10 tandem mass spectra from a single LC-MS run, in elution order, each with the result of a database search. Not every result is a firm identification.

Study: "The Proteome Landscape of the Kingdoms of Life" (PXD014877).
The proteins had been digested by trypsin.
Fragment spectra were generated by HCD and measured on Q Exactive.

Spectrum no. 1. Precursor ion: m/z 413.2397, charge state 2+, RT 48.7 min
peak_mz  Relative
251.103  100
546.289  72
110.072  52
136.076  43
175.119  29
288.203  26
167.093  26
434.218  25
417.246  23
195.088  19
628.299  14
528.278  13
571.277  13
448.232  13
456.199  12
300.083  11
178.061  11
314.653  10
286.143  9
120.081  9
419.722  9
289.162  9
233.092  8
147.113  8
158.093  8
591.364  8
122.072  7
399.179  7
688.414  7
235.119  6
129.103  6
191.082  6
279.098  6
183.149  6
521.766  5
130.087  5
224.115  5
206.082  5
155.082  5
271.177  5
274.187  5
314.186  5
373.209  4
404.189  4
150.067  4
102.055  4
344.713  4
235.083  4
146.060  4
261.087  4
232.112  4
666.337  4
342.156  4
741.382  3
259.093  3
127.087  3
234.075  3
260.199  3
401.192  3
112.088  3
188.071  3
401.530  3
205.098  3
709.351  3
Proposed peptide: HPPPHLK
Confidence: very weak
Measured neutral mass: 824.465 Da
Assignments:
mz,ion
147.113,y1+
260.199,y2+
591.364,y5+
688.414,y6+
344.713,y6++
235.119,b2+
129.103,y1-H2O+
130.087,y1-NH3+
110.072,imm H

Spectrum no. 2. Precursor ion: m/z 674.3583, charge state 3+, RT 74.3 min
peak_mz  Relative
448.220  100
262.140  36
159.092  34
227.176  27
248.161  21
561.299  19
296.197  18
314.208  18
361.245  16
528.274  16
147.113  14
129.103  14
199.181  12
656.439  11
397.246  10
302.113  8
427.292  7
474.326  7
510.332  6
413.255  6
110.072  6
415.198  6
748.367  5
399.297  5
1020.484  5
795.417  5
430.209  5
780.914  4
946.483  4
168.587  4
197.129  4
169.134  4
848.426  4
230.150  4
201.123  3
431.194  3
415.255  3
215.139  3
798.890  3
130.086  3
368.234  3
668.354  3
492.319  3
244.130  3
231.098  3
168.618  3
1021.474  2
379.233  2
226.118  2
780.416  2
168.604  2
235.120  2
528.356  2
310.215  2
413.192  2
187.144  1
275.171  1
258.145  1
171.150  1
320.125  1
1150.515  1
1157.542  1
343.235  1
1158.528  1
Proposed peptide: KPVVTPQLHGSAGSEAWQK isolated at M+1
Confidence: strong
Backbone bonds with an ion: 9 of 18
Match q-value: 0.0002
Measured neutral mass: 2020.053 Da (M+1 peak)
Assignments:
mz,ion
147.113,y1+
275.171,y2+
748.367,y6+
1020.484,y10+
1157.542,y11+
798.890,y15++
848.426,y16++
946.483,y18++
780.416,b16++
129.103,y1-H2O+
130.086,y1-NH3+
258.145,y2-NH3+
430.209,y8-NH3++
668.354,precursor-NH3+++
110.072,imm H
159.092,imm W
780.914,b16++ isotope

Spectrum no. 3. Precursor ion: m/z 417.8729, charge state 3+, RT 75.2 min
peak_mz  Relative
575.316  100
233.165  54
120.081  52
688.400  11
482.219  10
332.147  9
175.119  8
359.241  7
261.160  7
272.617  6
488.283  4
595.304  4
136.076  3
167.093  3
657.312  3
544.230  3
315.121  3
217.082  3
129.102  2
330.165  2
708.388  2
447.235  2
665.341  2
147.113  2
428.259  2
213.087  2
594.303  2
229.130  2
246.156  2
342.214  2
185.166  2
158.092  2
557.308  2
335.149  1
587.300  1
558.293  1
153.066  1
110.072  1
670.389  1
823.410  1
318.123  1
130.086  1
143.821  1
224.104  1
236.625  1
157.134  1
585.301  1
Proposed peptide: HH(cam)PDLIFC(cam)R
Confidence: weak
Other contenders: H(cam)HPDLIFC(cam)R, very weak; (cam)-HHPDLIFC(cam)R, very weak
Measured neutral mass: 1250.597 Da
Assignments, assuming the first:
mz,ion
175.119,y1+
335.149,y2+
482.219,y3+
595.304,y4+
708.388,y5+
823.410,y6+
332.147,b2+
544.230,b4+
272.617,b4++
657.312,b5+
158.092,y1-NH3+
318.123,y2-NH3+
110.072,imm H
120.081,imm F

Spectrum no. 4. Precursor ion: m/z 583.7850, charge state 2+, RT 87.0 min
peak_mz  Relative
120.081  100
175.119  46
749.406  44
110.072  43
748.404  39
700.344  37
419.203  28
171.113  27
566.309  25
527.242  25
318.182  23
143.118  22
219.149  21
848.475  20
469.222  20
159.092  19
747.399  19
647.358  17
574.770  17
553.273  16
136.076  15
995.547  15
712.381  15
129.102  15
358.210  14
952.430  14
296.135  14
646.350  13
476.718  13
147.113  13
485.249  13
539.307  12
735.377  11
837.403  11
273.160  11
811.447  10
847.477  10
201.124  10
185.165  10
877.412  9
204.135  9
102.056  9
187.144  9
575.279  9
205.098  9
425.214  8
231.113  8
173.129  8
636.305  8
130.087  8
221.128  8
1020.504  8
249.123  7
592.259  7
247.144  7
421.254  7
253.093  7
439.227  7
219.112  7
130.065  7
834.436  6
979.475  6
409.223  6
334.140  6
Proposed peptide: LTDHFQYSR
Confidence: very strong
Precursor mass error: +3.3 ppm
Backbone bonds with an ion: 7 of 8
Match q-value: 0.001
Measured neutral mass: 1165.555 Da
Specificity: one end was not made by the enzyme
Assignments:
mz,ion
175.119,y1+
425.214,y3+
553.273,y4+
700.344,y5+
837.403,y6+
419.203,y6++
952.430,y7+
476.718,y7++
527.242,y8++
187.144,a2+
110.072,imm H
120.081,imm F
136.076,imm Y

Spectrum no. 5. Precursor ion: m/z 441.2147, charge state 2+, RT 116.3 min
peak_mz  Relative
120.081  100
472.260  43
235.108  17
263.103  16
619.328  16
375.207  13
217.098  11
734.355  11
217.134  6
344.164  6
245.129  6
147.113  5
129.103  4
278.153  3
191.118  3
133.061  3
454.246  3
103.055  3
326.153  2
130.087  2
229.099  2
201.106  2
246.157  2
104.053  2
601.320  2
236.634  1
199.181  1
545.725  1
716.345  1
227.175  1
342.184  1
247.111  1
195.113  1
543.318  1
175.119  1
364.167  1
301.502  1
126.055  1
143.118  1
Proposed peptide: FDFPPMK
Confidence: very strong
Precursor mass error: -0.5 ppm
Backbone bonds with an ion: 6 of 6
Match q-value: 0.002
Measured neutral mass: 880.415 Da
Assignments:
mz,ion
147.113,y1+
278.153,y2+
375.207,y3+
472.260,y4+
236.634,y4++
619.328,y5+
734.355,y6+
263.103,b2+
129.103,y1-H2O+
130.087,y1-NH3+
454.246,y4-H2O+
716.345,y6-H2O+
235.108,a2+
195.113,int(PP)
201.106,int(PM-CO)
217.134,int(FP-CO)
229.099,int(PM)
245.129,int(FP)
326.153,int(PPM)
342.184,int(FPP)
104.053,imm M
120.081,imm F

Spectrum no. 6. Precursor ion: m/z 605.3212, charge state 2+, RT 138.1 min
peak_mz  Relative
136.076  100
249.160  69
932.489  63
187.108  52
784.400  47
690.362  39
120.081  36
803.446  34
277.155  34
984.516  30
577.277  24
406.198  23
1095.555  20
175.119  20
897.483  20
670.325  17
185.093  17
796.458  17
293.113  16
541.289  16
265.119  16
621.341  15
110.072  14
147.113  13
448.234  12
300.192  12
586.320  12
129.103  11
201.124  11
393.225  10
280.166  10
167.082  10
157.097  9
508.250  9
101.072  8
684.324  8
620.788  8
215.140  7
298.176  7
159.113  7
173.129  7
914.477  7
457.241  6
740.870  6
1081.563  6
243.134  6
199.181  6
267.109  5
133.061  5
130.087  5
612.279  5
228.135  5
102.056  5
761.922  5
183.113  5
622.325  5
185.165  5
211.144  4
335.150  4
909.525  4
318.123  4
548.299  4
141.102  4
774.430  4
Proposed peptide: IYEILELC(cam)R isolated at M+1
Confidence: very strong
Backbone bonds with an ion: 8 of 8
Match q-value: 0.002
Measured neutral mass: 1208.628 Da (M+1 peak)
Assignments:
mz,ion
175.119,y1+
335.150,y2+
448.234,y3+
577.277,y4+
690.362,y5+
803.446,y6+
932.489,y7+
1095.555,y8+
277.155,b2+
406.198,b3+
318.123,y2-NH3+
393.225,y6-H2O++
914.477,y7-H2O+
249.160,a2+
215.140,int(EI-CO)
243.134,int(EI)
265.119,int(YE-CO)
293.113,int(YE)
102.056,imm E
136.076,imm Y

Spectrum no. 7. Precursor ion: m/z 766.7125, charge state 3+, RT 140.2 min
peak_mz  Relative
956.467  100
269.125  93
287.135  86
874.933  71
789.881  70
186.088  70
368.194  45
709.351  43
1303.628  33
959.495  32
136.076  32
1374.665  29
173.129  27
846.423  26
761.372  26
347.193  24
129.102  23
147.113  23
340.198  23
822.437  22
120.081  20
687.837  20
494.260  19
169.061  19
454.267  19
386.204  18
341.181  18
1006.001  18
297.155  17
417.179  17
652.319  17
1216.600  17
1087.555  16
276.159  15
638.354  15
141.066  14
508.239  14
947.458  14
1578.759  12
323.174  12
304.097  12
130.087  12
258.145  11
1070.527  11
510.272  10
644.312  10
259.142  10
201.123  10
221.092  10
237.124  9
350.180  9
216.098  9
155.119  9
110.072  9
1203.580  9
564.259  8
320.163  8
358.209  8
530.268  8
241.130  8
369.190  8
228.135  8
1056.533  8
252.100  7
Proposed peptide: ANTVYGLGFASEQHLSQFAEK isolated at M+1
Confidence: very strong
Backbone bonds with an ion: 18 of 20
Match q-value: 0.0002
Measured neutral mass: 2297.116 Da (M+1 peak)
Assignments:
mz,ion
147.113,y1+
276.159,y2+
347.193,y3+
494.260,y4+
709.351,y6+
822.437,y7+
959.495,y8+
1087.555,y9+
1216.600,y10+
1303.628,y11+
652.319,y11++
1374.665,y12+
687.837,y12++
761.372,y13++
1578.759,y14+
789.881,y14++
846.423,y15++
874.933,y16++
956.467,y17++
1006.001,y18++
1056.533,y19++
186.088,b2+
287.135,b3+
386.204,b4+
129.102,y1-H2O+
130.087,y1-NH3+
258.145,y2-H2O+
1070.527,y9-NH3+
947.458,y17-H2O++
169.061,b2-NH3+
269.125,b3-H2O+
368.194,b4-H2O+
259.142,a3+
358.209,a4+
173.129,int(TV-CO)
201.123,int(TV)
216.098,int(NT)
221.092,int(YG)
228.135,int(GLG)
320.163,int(VYG)
110.072,imm H
120.081,imm F
136.076,imm Y

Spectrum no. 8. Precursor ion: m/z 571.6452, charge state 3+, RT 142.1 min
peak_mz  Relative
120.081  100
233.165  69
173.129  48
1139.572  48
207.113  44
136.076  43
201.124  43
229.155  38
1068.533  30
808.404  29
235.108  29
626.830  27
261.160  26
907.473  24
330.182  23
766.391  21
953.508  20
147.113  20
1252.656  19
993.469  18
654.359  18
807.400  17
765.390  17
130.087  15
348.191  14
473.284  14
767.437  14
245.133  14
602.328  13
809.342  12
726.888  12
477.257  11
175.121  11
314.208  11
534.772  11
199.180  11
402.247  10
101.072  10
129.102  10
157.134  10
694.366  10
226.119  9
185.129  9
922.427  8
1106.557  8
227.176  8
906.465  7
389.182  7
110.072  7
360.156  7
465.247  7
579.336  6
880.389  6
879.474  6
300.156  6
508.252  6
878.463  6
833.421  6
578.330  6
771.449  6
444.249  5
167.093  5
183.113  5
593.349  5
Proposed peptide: IFSIIADGEIH(cam)EAIK
Confidence: weak
Other contenders: IFSIIADGEIHE(cam)AIK, very weak
Measured neutral mass: 1711.914 Da
Assignments, assuming the first:
mz,ion
147.113,y1+
654.359,y5+
767.437,y6+
953.508,y8+
477.257,y8++
1068.533,y9+
534.772,y9++
1139.572,y10+
1252.656,y11+
626.830,y11++
726.888,y13++
261.160,b2+
348.191,b3+
129.102,y1-H2O+
130.087,y1-NH3+
314.208,y3-NH3+
330.182,b3-H2O+
233.165,a2+
157.134,int(IA-CO)
173.129,int(SI-CO)
183.113,int(SI-H2O)
185.129,int(IA)
199.180,int(II-CO)
201.124,int(SI)
207.113,int(FS-CO)
227.176,int(II)
235.108,int(FS)
300.156,int(IAD)
508.252,int(IH(cam)EA)
110.072,imm H
120.081,imm F

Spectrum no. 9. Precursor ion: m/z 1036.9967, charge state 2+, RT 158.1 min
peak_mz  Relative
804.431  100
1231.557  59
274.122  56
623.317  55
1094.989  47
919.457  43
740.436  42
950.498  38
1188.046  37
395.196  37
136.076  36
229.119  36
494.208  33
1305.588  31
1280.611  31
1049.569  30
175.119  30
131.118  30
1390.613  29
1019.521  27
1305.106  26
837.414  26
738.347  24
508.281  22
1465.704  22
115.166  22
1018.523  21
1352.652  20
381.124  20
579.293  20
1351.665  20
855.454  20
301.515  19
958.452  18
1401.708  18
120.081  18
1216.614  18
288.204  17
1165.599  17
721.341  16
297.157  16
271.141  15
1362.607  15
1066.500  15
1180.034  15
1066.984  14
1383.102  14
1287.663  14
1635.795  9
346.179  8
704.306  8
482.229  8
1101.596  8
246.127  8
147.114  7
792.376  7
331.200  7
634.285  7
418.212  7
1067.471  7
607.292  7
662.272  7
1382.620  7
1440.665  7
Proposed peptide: LC(cam)YGLNADFVDPAQITM(ox)K isolated at M+1
Confidence: very strong
Backbone bonds with an ion: 13 of 17
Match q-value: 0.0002
Measured neutral mass: 2071.979 Da (M+1 peak)
Assignments:
mz,ion
147.114,y1+
395.196,y3+
508.281,y4+
804.431,y7+
919.457,y8+
1018.523,y9+
1165.599,y10+
1280.611,y11+
1351.665,y12+
1465.704,y13+
1635.795,y15+
274.122,b2+
494.208,b4+
607.292,b5+
721.341,b6+
792.376,b7+
331.200,y3-CH4SO+
740.436,y7-CH4SO+
855.454,y8-CH4SO+
1101.596,y10-CH4SO+
1287.663,y12-CH4SO+
1401.708,y13-CH4SO+
704.306,b6-NH3+
246.127,a2+
579.293,a5+
297.157,int(PAQ)
381.124,int(C(cam)YG)
120.081,imm F
136.076,imm Y
1019.521,y9+ isotope

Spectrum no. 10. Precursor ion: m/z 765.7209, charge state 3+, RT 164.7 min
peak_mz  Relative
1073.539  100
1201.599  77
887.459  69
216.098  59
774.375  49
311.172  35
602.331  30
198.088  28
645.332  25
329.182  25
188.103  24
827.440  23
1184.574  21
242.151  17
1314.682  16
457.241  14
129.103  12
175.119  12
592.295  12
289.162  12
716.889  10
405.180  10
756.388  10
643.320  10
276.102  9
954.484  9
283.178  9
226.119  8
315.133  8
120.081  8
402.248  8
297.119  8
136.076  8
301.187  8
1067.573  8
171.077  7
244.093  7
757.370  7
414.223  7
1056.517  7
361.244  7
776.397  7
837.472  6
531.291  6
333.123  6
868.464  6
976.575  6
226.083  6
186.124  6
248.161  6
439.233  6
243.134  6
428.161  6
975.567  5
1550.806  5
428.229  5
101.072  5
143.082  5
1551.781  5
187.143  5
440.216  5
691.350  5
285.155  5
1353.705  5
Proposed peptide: ENAMIGKPELTDSASLLETFK isolated at M+1
Confidence: moderate
Measured neutral mass: 2294.141 Da (M+1 peak)
Assignments:
mz,ion
837.472,y7+
1550.806,y14+
868.464,y16++
244.093,b2+
315.133,b3+
129.103,y1-H2O+
226.083,b2-H2O+
297.119,b3-H2O+
428.161,b4-H2O+
216.098,a2+
120.081,imm F